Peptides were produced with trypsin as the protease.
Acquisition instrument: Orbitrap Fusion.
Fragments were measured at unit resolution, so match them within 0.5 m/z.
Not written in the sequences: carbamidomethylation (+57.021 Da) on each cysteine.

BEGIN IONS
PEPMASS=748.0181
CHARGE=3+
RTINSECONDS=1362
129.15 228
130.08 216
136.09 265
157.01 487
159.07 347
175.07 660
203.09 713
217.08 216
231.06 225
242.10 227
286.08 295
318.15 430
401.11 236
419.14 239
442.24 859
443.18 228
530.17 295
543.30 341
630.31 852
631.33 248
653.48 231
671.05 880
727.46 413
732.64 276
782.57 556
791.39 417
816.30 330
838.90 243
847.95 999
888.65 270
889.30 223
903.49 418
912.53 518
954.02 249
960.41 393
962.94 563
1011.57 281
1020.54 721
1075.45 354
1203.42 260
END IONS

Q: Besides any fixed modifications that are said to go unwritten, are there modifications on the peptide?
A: No modifications to list.

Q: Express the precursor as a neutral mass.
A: Neutral mass = 3 × (m/z − 1.00728) = 2241.032 Da.

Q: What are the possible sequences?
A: SDDTEIQLHQDGSWSTPGLR
Match confidence: 99%

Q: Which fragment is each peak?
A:
- y15^2+, 847.95
- y12^2+, 671.05
- y4, 442.24
- y6, 630.31
- y18^2+, 1020.54
- b2, 203.09
- y1, 175.07
- y17^2+, 962.94
- y16^2+, 912.53
- y1-H2O, 157.01
- b3, 318.15
- y8, 903.49
- y14^2+, 791.39
- y13^2+, 727.46
- y9, 960.41
- y10, 1075.45
- imm W, 159.07
- y5, 543.30
- y7, 816.30
- b5-H2O, 530.17
- y18-H2O^2+, 1011.57
- y11, 1203.42
- y17-H2O^2+, 954.02
- y6 iso1, 631.33
- y15-H2O^2+, 838.90
- b4, 419.14
- b4-H2O, 401.11
- y4 iso1, 443.18

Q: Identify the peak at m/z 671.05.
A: m/z 671.05 is due to y12^2+, that is, the last 12 residues (HQDGSWSTPGLR), charge 2+.

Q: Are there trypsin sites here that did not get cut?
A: None.

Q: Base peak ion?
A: The signal at m/z 847.95 corresponds to y15^2+, namely the last 15 residues (IQLHQDGSWSTPGLR), charge 2+.

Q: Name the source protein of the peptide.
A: Suppressor of variegation 2-10, isoform I (Su(var)2-10, A1Z7P5, Drosophila melanogaster), residues 440 to 459 (not unique: other genes encoding it, 2).